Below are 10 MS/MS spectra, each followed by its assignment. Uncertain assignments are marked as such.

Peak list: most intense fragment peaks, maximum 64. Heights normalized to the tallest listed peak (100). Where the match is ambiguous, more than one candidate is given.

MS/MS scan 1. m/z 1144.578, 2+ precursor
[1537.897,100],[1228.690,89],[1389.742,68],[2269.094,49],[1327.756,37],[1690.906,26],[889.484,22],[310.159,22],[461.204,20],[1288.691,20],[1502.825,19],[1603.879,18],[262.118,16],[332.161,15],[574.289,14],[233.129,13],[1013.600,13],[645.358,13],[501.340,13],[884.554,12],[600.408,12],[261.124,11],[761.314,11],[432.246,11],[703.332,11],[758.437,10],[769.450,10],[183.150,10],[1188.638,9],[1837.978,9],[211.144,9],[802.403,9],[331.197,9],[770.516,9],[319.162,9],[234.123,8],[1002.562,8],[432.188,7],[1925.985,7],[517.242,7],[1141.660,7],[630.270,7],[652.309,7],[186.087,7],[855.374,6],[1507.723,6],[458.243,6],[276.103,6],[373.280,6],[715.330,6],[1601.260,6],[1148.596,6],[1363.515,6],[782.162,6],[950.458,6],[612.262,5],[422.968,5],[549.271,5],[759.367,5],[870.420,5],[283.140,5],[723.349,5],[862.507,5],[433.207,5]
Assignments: y13 (1389.74); y16 (1690.91); y8 (889.48); y12 (1288.69); y14 (1502.83); y15 (1603.88); b2 (262.12); y6 (645.36); y4 (432.25); y7 (758.44); y17 (1837.98); y3 (319.16); a2 (234.12); y9 (1002.56); b4-H2O (432.19); internal-MLNV (458.24)
Best candidate: NFTSFSTITTNAIMLNVLGDK at M+1
Reliability: highly likely
Explained intensity: 29% | Organism: Saccharomyces cerevisiae | Observed mass: 2287.141 Da (M+1 peak)

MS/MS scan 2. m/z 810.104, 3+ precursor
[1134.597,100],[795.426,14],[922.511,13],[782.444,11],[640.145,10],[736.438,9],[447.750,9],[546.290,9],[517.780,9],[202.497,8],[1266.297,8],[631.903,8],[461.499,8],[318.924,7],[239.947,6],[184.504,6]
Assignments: y9 (1134.60); b7 (795.43); y7 (922.51); y6 (736.44)
Best candidate: QLDEPLVVASGALPDWSLFLTR at M+1
Reliability: about even
Observed mass: 2427.290 Da (M+1 peak)

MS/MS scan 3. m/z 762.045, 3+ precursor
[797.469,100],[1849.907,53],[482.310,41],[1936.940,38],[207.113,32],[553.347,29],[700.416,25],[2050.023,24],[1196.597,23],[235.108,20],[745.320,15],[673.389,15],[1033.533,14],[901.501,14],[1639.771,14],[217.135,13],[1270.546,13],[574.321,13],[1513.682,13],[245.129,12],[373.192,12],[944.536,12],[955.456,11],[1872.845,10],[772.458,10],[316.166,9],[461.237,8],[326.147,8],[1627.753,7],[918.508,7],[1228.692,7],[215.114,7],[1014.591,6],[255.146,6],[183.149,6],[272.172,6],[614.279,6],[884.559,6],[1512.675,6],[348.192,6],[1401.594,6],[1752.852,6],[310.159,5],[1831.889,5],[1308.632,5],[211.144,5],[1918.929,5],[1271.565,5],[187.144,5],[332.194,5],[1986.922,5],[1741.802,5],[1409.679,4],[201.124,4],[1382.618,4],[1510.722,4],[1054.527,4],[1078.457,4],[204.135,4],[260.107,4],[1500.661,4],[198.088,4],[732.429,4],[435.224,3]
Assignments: y16 (1849.91); y17 (1936.94); a2 (207.11); y18 (2050.02); b2 (235.11); y6 (673.39); y8 (901.50); y14 (1639.77); b11 (1270.55); y5 (574.32); y7 (772.46); y4 (461.24); y9 (1014.59); b13 (1512.68); b3 (348.19); y15 (1752.85); y16-H2O (1831.89); y17-H2O (1918.93); y3 (332.19); y12 (1409.68); y13 (1510.72); y2 (204.14); b4 (435.22)
Best candidate: SFLSPLETDEEIEVVIEQGK and a sodium ion in place of a proton (+21.982 Da), position not fixed by the fragments
Reliability: highly likely
Organism: Saccharomyces cerevisiae | Observed mass: 2283.113 Da

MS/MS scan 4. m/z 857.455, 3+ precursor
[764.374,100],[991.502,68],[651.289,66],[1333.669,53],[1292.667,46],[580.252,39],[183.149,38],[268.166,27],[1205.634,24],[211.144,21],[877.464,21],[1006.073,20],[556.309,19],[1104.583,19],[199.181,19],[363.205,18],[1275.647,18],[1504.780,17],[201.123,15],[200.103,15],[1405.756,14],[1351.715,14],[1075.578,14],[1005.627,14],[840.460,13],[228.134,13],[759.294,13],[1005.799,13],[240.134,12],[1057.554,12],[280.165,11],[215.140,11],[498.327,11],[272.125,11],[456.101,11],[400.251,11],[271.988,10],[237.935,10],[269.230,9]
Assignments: y8 (764.37); y10 (991.50); y7 (651.29); y13 (1292.67); y6 (580.25); y12 (1205.63); y9 (877.46); y11 (1104.58); y13-NH3 (1275.65); internal-SL (201.12); internal-AQ (200.10); y14 (1405.76); internal-LN (228.13); internal-TL (215.14); b3-H2O (272.13)
Best candidate: TTSYSLLSIAQLSTLNLLACGSSAR
Reliability: highly likely
Explained intensity: 54% | Organism: Saccharomyces cerevisiae | Observed mass: 2569.343 Da

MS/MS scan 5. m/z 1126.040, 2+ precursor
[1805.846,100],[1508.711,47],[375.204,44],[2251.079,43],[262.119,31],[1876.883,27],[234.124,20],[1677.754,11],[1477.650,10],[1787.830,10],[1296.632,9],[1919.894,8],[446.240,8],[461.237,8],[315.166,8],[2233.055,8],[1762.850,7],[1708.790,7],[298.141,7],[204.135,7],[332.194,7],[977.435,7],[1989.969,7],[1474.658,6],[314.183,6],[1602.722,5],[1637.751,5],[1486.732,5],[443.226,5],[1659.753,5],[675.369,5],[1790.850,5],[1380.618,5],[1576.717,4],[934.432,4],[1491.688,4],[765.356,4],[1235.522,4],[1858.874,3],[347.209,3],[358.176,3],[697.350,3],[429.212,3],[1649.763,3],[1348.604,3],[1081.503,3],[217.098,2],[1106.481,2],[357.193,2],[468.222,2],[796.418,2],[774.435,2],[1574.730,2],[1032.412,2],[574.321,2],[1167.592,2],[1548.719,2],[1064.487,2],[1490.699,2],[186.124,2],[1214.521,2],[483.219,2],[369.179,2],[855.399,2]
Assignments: y16 (1805.85); y13 (1508.71); b3 (375.20); precursor (2251.08); b2 (262.12); y17 (1876.88); a2 (234.12); b15 (1677.75); b13 (1477.65); y16-H2O (1787.83); b17 (1919.89); b4 (446.24); y4 (461.24); y3-NH3 (315.17); a16 (1762.85); y15 (1708.79); internal-PAE (298.14); y2 (204.14); y3 (332.19); b9 (977.44); y18 (1989.97); y3-H2O (314.18); y14 (1637.75); y4-H2O (443.23); b15-H2O (1659.75); y6 (675.37); b16 (1790.85); b14 (1576.72); y13-NH3 (1491.69); b11 (1235.52); y17-H2O (1858.87); a3 (347.21); b3-NH3 (358.18); b4-NH3 (429.21); a15 (1649.76); b12 (1348.60); b10 (1106.48); b3-H2O (357.19); y7 (774.44); y5 (574.32); a14 (1548.72); y13-H2O (1490.70); y2-H2O (186.12); internal-APAE (369.18)
Best candidate: NFLAPAEPDEEIEVTIEQGK + a sodium ion in place of a proton (+21.982 Da) (site open)
Reliability: highly likely
Organism: Saccharomyces cerevisiae | Observed mass: 2250.065 Da

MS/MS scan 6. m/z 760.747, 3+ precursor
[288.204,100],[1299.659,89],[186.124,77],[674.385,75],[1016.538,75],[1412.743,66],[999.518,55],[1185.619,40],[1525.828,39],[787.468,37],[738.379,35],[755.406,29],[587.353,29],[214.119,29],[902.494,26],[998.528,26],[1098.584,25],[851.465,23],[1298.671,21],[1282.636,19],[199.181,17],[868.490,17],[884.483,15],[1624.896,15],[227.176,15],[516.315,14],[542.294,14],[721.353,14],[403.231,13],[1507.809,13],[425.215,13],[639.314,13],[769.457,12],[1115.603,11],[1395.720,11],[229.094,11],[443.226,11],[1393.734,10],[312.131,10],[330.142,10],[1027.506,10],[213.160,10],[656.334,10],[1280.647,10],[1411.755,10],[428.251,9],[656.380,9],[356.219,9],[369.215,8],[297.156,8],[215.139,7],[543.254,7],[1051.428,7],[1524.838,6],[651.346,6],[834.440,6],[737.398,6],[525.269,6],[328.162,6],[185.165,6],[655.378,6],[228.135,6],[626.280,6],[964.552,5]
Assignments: -
Best candidate: not identified
Observed mass: 2279.219 Da

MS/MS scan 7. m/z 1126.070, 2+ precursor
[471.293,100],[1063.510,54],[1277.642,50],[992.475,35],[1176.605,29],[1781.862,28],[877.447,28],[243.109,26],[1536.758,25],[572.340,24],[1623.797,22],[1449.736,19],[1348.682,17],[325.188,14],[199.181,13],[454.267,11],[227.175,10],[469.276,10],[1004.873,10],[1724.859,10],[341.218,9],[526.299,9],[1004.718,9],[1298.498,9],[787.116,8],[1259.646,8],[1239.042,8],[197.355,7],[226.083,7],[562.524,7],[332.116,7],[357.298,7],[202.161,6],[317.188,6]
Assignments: y4 (471.29); y10 (1063.51); y12 (1277.64); y9 (992.48); y11 (1176.61); y18 (1781.86); y8 (877.45); internal-NQ (243.11); y15 (1536.76); y5 (572.34); y16 (1623.80); y14 (1449.74); y13 (1348.68); internal-PNL (325.19); a2 (199.18); y4-NH3 (454.27); b2 (227.18); b4 (469.28); b3 (341.22); b5 (526.30)
Best candidate: IINQGTSSTATLADSSMTPNLK at M+1
Reliability: almost certain
Explained intensity: 83% | Organism: Saccharomyces cerevisiae | Observed mass: 2250.125 Da (M+1 peak)

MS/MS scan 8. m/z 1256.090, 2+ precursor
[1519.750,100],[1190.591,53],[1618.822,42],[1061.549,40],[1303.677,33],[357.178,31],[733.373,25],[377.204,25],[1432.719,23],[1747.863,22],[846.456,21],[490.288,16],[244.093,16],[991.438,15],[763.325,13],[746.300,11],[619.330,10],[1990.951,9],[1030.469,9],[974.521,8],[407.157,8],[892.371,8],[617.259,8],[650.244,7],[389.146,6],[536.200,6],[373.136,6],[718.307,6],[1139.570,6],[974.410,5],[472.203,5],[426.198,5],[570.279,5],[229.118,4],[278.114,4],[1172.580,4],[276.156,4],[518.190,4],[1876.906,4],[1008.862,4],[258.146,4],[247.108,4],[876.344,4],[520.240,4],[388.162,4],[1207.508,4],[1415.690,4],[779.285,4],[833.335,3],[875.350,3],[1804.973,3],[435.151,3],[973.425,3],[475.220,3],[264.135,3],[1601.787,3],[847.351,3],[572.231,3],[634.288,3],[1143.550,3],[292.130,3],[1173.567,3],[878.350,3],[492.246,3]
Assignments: y13 (1519.75); y10 (1190.59); y14 (1618.82); y9 (1061.55); y11 (1303.68); b3 (357.18); y6 (733.37); y3 (377.20); y12 (1432.72); y15 (1747.86); y7 (846.46); y4 (490.29); internal-DQ (244.09); b8 (991.44); b6 (763.33); b6-NH3 (746.30); y5 (619.33); y17 (1990.95); y8 (974.52); internal-DQY (407.16); b7 (892.37); b5-NH3 (617.26); internal-YNEE (536.20); internal-NEE (373.14); b8-NH3 (974.41); internal-NEEV (472.20); b2 (229.12); internal-YN (278.11); y10-H2O (1172.58); y2 (276.16); y16 (1876.91); y2-H2O (258.15); b4 (520.24); b10 (1207.51); y12-NH3 (1415.69); b7-NH3 (875.35); b8-H2O (973.43); internal-QY-CO (264.14); y14-NH3 (1601.79); b5 (634.29); internal-QY (292.13); y10-NH3 (1173.57); a4 (492.25)
Best candidate: IDQYNEEVSEIESQLNEITEK at M+1
Reliability: almost certain
Explained intensity: 87% | Organism: Saccharomyces cerevisiae | Observed mass: 2510.165 Da (M+1 peak)

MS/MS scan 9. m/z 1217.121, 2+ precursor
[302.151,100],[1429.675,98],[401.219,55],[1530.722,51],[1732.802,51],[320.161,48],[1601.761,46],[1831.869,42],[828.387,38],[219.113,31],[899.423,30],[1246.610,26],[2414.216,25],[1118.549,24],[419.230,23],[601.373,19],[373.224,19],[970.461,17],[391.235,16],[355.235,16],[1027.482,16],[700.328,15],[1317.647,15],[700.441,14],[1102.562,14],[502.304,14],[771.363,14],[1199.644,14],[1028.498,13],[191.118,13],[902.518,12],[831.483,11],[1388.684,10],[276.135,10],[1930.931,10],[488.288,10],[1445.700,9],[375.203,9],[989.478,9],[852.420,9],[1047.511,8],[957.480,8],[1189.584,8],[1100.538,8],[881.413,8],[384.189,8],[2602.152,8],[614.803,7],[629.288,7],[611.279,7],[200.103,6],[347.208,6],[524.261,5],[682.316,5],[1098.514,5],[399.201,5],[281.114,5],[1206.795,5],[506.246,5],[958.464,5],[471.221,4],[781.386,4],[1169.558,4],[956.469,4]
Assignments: y12 (1429.68); y13 (1530.72); y15 (1732.80); y14 (1601.76); y16 (1831.87); b5 (601.37); b3 (355.24); b6 (700.44); y9 (1102.56); b4 (502.30); b8 (902.52); b7 (831.48); y17 (1930.93); internal-IQFV (488.29); internal-QFV (375.20); y8 (989.48); y7 (852.42); y6 (781.39)
Best candidate: IIQFVVMATPDDLHANSEYIR at M+1
Reliability: almost certain
Explained intensity: 38% | Organism: Saccharomyces cerevisiae | Observed mass: 2432.227 Da (M+1 peak)

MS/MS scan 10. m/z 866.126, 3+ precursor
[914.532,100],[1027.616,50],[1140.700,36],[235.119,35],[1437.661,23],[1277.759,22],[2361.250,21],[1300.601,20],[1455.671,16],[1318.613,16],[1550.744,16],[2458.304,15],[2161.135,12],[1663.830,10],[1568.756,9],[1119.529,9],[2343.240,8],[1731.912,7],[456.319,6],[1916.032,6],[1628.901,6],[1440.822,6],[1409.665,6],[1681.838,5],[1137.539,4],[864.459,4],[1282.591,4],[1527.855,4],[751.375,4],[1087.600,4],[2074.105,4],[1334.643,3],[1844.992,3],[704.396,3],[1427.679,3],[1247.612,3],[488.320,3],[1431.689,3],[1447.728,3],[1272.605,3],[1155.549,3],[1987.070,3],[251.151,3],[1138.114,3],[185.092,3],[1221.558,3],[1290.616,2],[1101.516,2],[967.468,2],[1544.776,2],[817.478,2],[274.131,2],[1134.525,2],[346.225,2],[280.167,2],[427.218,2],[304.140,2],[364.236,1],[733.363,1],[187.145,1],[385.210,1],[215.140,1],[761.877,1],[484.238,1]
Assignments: b9 (1119.53); b12 (1431.69); b9-H2O (1101.52); b13 (1544.78)
Best candidate: EFVDTHRFSQLALDKALYALEK at M+2
Reliability: less likely
Observed mass: 2595.356 Da (M+2 peak)

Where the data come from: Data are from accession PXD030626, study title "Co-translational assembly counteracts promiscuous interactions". Sample source (organism): Saccharomyces cerevisiae. Proteins were subjected to digestion with trypsin. Instrument of acquisition: Orbitrap Fusion Lumos. Charge deconvolution was applied to those fragments whose charge was readable.